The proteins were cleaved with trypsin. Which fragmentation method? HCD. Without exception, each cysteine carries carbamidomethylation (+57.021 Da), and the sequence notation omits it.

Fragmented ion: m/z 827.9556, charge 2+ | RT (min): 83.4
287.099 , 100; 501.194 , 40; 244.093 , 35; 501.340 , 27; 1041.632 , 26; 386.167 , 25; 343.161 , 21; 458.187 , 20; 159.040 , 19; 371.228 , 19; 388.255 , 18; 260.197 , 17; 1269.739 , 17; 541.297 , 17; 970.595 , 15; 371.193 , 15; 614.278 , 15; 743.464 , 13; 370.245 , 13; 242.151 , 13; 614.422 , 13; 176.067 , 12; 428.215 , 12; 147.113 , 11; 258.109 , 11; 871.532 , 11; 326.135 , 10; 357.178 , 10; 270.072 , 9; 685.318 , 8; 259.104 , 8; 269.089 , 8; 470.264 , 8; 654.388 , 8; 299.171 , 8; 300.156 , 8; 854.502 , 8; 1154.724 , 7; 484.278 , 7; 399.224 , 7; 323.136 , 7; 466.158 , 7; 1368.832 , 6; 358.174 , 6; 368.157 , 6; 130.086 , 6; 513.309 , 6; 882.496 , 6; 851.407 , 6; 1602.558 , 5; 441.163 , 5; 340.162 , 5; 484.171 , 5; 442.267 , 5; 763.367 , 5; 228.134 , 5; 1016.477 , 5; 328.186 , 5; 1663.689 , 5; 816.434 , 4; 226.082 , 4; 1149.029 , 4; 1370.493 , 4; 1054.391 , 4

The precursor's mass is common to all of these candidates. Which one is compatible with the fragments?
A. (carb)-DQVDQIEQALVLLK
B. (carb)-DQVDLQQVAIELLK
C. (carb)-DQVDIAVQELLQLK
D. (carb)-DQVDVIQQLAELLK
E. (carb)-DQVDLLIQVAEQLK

Option C. Count the b and y ions that match: 9 for A, 11 for B, 17 for C, 9 for D and 12 for E.

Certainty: almost certain, 99%
Peak labels: y1-NH3 (130.086) | y1 (147.113) | b1 (159.040) | int(QV) (228.134) | int(LQ) (242.151) | int(QE) (258.109) | a2 (259.104) | y2 (260.197) | b2-H2O (269.089) | b2-NH3 (270.072) | b2 (287.099) | int(AVQ) (299.171) | int(DIA) (300.156) | int(VDI) (328.186) | int(QVD) (343.161) | int(VQE) (357.178) | a3 (358.174) | b3-H2O (368.157) | y3-H2O (370.245) | int(QEL) (371.193) | y3-NH3 (371.228) | b3 (386.167) | y3 (388.255) | int(VDIA) (399.224) | int(AVQE) (428.215) | int(VQEL) (470.264) | b4-NH3 (484.171) | int(QELL) (484.278) | b4 (501.194) | y4 (501.340) | b5 (614.278) | y5 (614.422) | b6 (685.318) | y6 (743.464) | y7-NH3 (854.502) | y7 (871.532) | y8 (970.595) | y9 (1041.632) | y10 (1154.724) | y11 (1269.739)